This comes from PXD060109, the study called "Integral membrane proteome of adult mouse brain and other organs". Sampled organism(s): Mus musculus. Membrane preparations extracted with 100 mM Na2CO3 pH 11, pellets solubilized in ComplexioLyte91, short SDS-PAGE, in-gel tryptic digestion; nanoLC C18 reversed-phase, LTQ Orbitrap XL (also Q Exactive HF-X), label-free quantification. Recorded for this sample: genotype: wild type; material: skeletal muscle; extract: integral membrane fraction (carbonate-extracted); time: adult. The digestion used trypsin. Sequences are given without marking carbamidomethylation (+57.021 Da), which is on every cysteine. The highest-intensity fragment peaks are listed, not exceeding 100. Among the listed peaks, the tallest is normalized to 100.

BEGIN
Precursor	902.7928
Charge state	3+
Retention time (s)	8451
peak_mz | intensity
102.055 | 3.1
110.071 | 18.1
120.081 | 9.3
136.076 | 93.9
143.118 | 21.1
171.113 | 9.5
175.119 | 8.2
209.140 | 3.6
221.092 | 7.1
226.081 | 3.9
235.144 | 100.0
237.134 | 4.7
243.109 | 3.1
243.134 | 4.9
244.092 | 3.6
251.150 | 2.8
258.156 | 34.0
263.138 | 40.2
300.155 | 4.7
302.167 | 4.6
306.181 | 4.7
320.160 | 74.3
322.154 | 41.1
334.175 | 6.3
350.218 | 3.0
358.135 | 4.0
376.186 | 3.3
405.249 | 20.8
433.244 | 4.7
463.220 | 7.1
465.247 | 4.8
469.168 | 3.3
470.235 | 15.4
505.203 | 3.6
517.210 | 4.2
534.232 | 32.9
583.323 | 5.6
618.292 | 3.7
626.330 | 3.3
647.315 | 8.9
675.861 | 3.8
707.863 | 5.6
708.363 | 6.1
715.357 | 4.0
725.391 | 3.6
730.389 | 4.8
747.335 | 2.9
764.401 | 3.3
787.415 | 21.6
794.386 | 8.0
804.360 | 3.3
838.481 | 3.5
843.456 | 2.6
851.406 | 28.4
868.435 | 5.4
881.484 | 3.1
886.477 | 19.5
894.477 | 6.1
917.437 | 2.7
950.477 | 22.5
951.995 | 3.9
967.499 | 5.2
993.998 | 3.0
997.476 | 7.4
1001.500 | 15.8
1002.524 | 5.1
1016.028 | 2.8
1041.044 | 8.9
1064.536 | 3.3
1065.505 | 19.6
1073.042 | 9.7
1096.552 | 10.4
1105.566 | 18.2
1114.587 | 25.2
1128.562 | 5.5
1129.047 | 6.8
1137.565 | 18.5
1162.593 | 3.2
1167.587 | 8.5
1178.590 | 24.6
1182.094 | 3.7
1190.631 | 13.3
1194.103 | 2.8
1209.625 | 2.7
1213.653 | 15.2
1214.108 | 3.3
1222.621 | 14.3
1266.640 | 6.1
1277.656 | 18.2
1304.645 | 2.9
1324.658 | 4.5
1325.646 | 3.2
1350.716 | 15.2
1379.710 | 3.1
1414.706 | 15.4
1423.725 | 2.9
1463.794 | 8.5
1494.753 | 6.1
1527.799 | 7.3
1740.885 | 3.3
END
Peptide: VYGIENQDFLLHVLDVGFLPDM[+15.9949]R, 0.99
Explained intensity: 88%; Source protein: Ryanodine receptor 1 (Ryr1, E9PZQ0); Position in protein: 2510-2532; Protein's organism: Mus musculus; Measured neutral mass: 2705.357 Da; Order not shown by the fragments: V1-Y2, F9-L10, P20-D21
Assignments:
imm(E)	102.06
imm(H)	110.07
imm(F)	120.08
imm(Y)	136.08
internal GI-CO	143.12
internal GI	171.11
y1	175.12
internal HV-CO	209.14
internal YG	221.09
internal EN-H2O	226.08
a2	235.14
internal HV	237.13
internal NQ	243.11
internal IE	243.13
internal EN	244.09
internal LH	251.15
y2-CH4SO	258.16
b2	263.14
internal GIE	300.16
b3	320.16
y2	322.15
internal YGI	334.18
internal LHV	350.22
internal NQD	358.14
internal DFL	376.19
a4	405.25
b4	433.24
internal YGIE	463.22
internal HVLD	465.25
y4-CH4SO	470.24
internal NQDF	505.20
y4-NH3	517.21
y4	534.23
y5-CH4SO	583.32
y5	647.32
y12-CH4SO++	675.86
y12++	707.86
y12++ 13C	708.36
b12++	715.36
y6-CH4SO	730.39
y13++	764.40
y7-CH4SO	787.42
y6	794.39
y7	851.41
y8-CH4SO	886.48
y15++	894.48
y8	950.48
y16++	952.00
y9-CH4SO	1001.50
y17++	1016.03
y18-CH4SO++	1041.04
y18-NH3++	1064.54
y9	1065.51
y18++	1073.04
y19-CH4SO++	1105.57
y10-CH4SO	1114.59
y19-H2O++	1128.56
y19-NH3++	1129.05
y19++	1137.57
y10	1178.59
y20++	1194.10
y11-CH4SO	1213.65
y21-NH3++	1214.11
y21++	1222.62
b22++	1266.64
y11	1277.66
y12-CH4SO	1350.72
y12	1414.71
y13-CH4SO	1463.79
y13	1527.80